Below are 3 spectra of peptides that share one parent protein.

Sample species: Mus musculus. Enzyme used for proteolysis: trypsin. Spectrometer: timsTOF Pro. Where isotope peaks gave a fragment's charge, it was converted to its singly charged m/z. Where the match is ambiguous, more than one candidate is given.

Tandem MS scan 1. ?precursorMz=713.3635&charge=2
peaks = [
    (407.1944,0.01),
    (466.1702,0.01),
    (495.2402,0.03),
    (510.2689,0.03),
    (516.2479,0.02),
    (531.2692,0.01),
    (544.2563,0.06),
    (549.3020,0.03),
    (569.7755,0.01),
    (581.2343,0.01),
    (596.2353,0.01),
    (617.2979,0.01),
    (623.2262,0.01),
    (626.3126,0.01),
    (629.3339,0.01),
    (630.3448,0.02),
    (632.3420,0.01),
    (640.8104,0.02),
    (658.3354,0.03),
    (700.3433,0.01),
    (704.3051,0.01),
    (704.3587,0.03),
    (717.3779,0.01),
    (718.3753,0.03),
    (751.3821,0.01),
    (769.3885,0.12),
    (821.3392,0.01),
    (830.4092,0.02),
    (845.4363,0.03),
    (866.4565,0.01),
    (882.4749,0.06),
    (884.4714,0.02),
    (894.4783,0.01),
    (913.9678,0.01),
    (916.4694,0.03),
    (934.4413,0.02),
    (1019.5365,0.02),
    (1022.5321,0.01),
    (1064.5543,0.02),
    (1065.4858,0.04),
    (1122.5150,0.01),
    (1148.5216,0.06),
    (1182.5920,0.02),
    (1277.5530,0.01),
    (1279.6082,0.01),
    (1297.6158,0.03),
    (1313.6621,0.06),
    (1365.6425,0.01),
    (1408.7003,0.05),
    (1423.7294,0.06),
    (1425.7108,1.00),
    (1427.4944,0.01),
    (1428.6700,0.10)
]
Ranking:
1. KDYHLGYGMTIK (very high, 99%)
Explained peaks:
  407.1944 b3
  510.2689 y9²⁺
  544.2563 b4
  549.3020 y5
  640.8104 y11-NH3²⁺
  704.3587 p-H2O²⁺
  751.3821 y7-H2O
  769.3885 y7
  882.4749 y8
  934.4413 b8
  1019.5365 y9
  1065.4858 b9
  1148.5216 b10-H2O
  1182.5920 y10
  1279.6082 b11
  1297.6158 y11
  1425.7108 p

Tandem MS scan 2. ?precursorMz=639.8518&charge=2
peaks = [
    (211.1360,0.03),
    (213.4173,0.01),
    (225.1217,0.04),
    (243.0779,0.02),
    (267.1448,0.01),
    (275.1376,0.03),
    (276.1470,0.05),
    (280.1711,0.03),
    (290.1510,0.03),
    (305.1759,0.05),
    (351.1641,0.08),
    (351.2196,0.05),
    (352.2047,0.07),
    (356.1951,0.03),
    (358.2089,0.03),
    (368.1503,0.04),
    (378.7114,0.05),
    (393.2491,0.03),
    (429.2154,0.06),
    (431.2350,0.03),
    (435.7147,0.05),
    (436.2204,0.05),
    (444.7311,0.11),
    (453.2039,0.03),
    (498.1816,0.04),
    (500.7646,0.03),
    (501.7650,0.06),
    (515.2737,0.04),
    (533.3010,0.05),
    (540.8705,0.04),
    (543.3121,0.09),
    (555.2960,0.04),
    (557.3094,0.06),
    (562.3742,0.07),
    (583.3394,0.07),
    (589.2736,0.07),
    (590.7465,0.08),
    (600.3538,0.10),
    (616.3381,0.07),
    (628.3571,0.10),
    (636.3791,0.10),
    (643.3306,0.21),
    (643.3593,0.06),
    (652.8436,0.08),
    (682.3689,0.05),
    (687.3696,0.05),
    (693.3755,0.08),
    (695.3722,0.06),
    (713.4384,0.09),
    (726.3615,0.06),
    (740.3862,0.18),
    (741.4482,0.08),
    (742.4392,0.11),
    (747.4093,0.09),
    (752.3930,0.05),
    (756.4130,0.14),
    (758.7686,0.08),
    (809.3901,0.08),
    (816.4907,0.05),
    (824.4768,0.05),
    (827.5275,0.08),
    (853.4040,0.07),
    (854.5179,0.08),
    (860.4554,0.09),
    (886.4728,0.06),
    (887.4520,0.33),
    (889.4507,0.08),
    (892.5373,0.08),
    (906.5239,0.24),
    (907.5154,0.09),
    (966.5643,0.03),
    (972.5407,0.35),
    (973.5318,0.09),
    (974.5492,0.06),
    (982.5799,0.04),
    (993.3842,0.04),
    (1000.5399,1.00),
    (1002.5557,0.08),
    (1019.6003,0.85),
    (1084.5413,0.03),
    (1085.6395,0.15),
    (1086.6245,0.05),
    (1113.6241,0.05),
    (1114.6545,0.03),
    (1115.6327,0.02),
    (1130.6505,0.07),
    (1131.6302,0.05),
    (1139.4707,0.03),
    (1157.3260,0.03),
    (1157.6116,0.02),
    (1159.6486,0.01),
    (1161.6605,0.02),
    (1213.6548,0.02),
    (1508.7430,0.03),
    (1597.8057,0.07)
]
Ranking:
1. MQLNRPFLIF (very high, 99%)
Explained peaks:
  243.0779 b2-NH3
  356.1951 int QLN
  358.2089 int PFL
  435.7147 b7-NH3²⁺
  500.7646 b8²⁺
  515.2737 int NRPF
  557.3094 b9²⁺
  636.3791 y5
  643.3306 b5
  740.3862 b6
  887.4520 b7
  906.5239 y7
  972.5407 a8
  1000.5399 b8
  1019.6003 y8
  1113.6241 b9
  1130.6505 y9-NH3

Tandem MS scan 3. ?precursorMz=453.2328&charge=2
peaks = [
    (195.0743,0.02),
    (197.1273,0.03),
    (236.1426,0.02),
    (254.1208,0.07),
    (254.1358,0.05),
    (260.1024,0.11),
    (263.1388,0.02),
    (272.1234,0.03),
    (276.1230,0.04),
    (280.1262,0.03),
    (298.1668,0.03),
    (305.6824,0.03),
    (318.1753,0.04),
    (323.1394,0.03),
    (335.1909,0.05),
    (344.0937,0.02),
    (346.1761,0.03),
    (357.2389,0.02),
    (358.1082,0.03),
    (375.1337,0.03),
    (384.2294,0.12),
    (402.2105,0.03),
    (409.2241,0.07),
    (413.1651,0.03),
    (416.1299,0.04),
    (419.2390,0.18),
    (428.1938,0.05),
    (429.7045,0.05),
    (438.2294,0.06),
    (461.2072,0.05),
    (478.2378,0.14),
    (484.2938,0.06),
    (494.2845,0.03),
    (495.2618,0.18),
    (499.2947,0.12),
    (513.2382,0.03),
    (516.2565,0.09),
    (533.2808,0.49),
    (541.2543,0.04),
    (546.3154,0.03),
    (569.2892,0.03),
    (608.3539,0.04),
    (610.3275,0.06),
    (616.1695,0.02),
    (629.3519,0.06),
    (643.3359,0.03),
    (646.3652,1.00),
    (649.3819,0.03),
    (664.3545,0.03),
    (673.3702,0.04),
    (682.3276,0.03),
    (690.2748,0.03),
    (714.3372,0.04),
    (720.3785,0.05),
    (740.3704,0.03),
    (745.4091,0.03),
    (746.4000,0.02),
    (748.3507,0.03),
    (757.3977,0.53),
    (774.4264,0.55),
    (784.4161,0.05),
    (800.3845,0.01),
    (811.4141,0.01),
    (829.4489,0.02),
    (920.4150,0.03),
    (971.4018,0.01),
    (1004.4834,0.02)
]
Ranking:
1. MQLNRPF (very high, 99%)
Explained peaks:
  260.1024 b2
  263.1388 y2
  402.2105 y3-NH3
  419.2390 y3
  516.2565 y4-NH3
  533.2808 y4
  643.3359 b5
  646.3652 y5
  757.3977 y6-NH3
  774.4264 y6

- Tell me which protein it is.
  Alpha-1-antitrypsin 1-6 (Serpina1f, Q9DCQ7).

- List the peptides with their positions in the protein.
  KDYHLGYGMTIK (224-235), MQLNRPF (382-388), MQLNRPFLIF (382-391).

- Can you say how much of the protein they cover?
  The peptides include 22 of the 411 residues of the protein (5%).